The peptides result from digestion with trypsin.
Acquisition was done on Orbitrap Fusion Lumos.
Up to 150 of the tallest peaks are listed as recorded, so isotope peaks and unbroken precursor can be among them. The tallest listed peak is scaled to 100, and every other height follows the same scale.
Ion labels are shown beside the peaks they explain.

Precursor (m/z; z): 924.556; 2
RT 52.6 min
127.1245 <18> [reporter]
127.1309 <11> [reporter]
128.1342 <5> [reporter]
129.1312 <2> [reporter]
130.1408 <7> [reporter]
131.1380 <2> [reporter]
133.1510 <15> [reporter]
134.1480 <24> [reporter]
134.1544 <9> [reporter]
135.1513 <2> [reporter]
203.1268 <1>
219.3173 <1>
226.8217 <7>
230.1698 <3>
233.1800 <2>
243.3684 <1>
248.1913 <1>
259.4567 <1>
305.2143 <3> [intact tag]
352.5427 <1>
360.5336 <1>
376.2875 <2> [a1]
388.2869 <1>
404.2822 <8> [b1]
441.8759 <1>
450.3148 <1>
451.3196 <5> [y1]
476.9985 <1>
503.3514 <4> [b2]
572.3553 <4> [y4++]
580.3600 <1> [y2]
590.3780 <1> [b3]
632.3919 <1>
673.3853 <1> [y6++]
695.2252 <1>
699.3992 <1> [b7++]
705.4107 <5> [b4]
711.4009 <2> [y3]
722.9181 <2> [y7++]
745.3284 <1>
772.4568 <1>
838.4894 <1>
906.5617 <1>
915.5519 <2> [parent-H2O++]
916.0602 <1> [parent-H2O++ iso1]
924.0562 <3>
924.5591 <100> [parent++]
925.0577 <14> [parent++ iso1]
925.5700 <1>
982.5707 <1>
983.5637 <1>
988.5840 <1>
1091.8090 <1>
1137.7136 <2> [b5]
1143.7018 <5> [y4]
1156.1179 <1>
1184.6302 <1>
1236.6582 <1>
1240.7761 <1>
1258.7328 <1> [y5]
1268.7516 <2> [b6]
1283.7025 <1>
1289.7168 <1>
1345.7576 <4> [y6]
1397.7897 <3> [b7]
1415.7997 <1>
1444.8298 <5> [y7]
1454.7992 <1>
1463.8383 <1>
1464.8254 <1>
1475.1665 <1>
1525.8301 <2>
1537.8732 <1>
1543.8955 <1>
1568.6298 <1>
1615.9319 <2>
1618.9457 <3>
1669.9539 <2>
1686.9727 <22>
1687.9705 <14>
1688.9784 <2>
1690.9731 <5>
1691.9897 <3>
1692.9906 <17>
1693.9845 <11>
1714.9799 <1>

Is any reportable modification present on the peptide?
Yes, namely a TMTpro tag on the N-terminus, a TMTpro tag on K5 and a TMTpro tag on K8.

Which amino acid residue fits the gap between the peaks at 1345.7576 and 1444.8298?
The gap comes to 99.0722. The residue that fits is valine (V), residue mass 99.0684.

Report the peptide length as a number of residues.
8 residues in total.

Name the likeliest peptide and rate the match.
[+304.2071]-VVSDK[+304.2071]MEK[+304.2071] - 0.99